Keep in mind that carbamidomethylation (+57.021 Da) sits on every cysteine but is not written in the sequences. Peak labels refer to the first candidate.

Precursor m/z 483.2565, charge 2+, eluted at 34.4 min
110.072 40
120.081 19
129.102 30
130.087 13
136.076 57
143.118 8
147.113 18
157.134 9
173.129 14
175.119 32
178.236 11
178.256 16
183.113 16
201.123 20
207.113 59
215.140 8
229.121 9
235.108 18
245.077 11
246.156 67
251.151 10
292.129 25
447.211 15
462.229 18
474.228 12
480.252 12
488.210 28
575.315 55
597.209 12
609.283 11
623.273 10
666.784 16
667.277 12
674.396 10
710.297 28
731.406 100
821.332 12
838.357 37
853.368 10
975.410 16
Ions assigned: {"175.119": "y1", "246.156": "y2", "462.229": "y4", "575.315": "y5", "731.406": "y7", "235.108": "b2", "292.129": "b3", "207.113": "a2", "215.140": "LT internal", "136.076": "imm(Y)"}
Rank 1: AYGVLTN[Deamidated]AR (confidence 0.99)
Molecular formula: C42H68N12O14 | Matched intensity: 48% | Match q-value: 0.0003

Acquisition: The sample derives from Moorella thermoacetica ATCC 39073. Sample details: strain: ATCC 39073. Digest: trypsin. Data were collected with HCD fragmentation on Orbitrap Fusion Lumos.